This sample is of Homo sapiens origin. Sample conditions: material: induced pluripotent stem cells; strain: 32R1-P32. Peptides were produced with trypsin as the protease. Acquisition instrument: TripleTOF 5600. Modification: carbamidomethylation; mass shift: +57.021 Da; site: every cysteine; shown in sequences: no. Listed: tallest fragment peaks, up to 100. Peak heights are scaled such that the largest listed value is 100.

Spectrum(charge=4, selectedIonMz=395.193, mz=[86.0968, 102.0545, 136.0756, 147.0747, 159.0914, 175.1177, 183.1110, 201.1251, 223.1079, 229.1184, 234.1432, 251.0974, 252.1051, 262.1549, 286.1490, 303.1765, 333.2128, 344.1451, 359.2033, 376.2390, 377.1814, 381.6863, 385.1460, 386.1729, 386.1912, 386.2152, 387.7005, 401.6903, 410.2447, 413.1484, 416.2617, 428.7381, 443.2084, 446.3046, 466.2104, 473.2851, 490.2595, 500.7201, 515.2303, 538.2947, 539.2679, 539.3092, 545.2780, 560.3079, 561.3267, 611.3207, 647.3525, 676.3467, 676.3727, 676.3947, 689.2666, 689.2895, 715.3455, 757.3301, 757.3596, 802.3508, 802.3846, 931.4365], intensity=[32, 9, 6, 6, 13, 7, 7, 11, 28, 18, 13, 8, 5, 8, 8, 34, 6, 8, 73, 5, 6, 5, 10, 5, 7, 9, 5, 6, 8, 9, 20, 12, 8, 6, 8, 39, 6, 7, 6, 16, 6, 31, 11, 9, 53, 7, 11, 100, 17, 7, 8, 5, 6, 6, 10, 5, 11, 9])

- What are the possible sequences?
  SSGGREDLESSGLQR, probability 99%

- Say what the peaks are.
  86.0968	Imm-L/I
102.0545	Imm-E
147.0747	a2
175.1177	y1
223.1079	b5(2+)
286.1490	y2-NH3
303.1765	y2
401.6903	b8(2+)
416.2617	y3
466.2104	b9(2+)
473.2851	y4
500.7201	b10-H2O(2+)
560.3079	y5
647.3525	y6
689.2895	b7
802.3846	b8

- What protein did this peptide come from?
  Jupiter microtubule associated homolog 1 (JPT1, Q9UK76), residues 70 to 84.

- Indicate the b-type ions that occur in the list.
  b5, b7, b8 and b9.

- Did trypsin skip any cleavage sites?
  1 altogether: after R5.

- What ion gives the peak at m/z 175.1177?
  m/z 175.1177, ion y1, the last residue (R), charge 1+.